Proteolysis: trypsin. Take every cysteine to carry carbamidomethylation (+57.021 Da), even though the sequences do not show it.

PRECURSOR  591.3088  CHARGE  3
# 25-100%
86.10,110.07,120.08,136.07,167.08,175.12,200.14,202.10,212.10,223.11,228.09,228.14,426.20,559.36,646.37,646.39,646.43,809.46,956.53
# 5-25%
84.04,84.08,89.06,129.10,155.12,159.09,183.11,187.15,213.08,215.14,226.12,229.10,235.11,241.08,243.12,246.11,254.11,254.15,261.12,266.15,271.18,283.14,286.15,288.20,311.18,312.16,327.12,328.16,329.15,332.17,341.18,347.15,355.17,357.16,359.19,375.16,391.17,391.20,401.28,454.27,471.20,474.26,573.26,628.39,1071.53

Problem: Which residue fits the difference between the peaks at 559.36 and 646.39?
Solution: Difference 87.03, in line with serine (S) (residue mass 87.03).

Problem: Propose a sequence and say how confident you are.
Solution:
- NLYPNVDFYSGTILR (prob. 0.99)

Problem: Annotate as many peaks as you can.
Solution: 86.10 [imm(L/I)], 120.08 [imm(F)], 136.07 [imm(Y)], 175.12 [y1+], 200.14 [a2+], 228.14 [b2+], 246.11 [internal SGT], 288.20 [y2+], 375.16 [internal YPN], 391.20 [b3+], 401.28 [y3+], 426.20 [internal PNVD], 559.36 [y5+], 628.39 [y6-H2O+], 646.39 [y6+], 809.46 [y7+], 956.53 [y8+], 1071.53 [y9+]

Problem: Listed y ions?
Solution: y1, y2, y3, y5, y6, y7, y8 and y9.

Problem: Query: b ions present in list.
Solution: b2 and b3.